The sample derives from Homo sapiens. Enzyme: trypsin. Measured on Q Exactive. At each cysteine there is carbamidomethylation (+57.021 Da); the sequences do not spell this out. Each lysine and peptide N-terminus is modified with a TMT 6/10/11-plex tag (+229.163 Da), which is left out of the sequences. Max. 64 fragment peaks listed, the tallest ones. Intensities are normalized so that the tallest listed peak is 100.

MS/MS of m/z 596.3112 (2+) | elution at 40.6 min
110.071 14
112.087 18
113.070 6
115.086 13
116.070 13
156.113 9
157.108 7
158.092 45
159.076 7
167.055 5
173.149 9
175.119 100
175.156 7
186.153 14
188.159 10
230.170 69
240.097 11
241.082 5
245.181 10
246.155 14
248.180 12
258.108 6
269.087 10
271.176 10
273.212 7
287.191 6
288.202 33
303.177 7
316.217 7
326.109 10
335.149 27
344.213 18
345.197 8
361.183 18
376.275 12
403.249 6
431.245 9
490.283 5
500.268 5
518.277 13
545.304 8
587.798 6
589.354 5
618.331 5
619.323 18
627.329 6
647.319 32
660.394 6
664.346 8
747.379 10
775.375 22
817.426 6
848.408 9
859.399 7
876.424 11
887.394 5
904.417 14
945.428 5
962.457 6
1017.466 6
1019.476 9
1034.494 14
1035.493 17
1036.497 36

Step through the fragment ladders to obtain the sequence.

For the precursor at m/z 596.3112 in charge state 2+, the neutral mass is 1190.608 Da.

y series, read from the C-terminus, beginning at water plus a proton (19.018):
y1 175.119: +156.101 = R
y2 288.202: +113.083 = L/I
y4 545.304: +257.102 = possibly A + W, or C(+57.02) + P, or E + Q (order not shown)
y(n) 848.408: +303.104 = an open gap
Spacing between the final y ion and MH+: 343.21 = N with the terminal +229.16

b-ion ladder, read starting at the N-terminus, from a single proton (1.007):
b1 344.213: +343.206 = N with the terminal +229.16
b2 431.245: +87.032 = S
b3 518.277: +87.032 = S
b4 647.319: +129.042 = E
b5 775.375: +128.056 = Q
b6 904.417: +129.042 = E
Between the last b ion and the whole peptide (MH+ - H2O): 269.19 = possibly L/I + R (order not shown)

The assignment is NSSEQELR, and calculation gives its mass as 1190.609 Da. Telling L from I takes more than these masses.

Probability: 99%
Assignments: 112.09 -> imm. R-NH3, 157.11 -> y1-H2O, 158.09 -> y1-NH3, 175.12 -> y1, 230.17 -> tag ion, 271.18 -> y2-NH3, 288.20 -> y2, 316.22 -> a1, 344.21 -> b1, 403.25 -> a2, 431.25 -> b2, 490.28 -> a3, 500.27 -> b3-H2O, 518.28 -> b3, 545.30 -> y4, 587.80 -> precursor-NH3++, 619.32 -> a4, 647.32 -> b4, 747.38 -> a5, 775.38 -> b5, 848.41 -> y7, 876.42 -> a6, 887.39 -> b6-NH3, 904.42 -> b6